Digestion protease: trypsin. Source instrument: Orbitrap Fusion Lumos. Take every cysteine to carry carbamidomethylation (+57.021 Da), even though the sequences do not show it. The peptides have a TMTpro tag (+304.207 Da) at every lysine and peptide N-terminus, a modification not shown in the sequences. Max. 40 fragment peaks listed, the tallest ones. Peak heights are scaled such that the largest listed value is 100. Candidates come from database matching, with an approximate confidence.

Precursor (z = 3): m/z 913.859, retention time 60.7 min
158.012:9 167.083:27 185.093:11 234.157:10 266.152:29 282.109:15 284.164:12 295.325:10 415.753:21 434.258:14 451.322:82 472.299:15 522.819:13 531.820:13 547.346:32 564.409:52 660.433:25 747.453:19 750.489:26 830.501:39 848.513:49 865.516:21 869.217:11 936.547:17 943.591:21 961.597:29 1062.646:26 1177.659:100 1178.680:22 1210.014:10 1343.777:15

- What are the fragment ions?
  [(167.08, "internal PS-H2O"), (185.09, "internal PS"), (266.15, "internal PSV-H2O"), (284.16, "internal PSV"), (434.26, "b1"), (451.32, "y1"), (547.35, "b2"), (564.41, "y2"), (660.43, "b3"), (747.45, "b4"), (750.49, "y3"), (830.50, "b5-H2O"), (848.51, "b5"), (865.52, "y4"), (936.55, "y5"), (943.59, "b6-H2O"), (961.60, "b6"), (1062.65, "b7"), (1177.66, "b8")]

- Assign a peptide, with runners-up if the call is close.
  ELLSTITDPSVIVMADWLK
Probability: 99%
Lower-ranked matches: none found

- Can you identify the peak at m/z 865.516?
  m/z 865.516 = y4; the last 4 residues (DWLK), charge 1+.

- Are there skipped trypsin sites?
  No missed cleavages.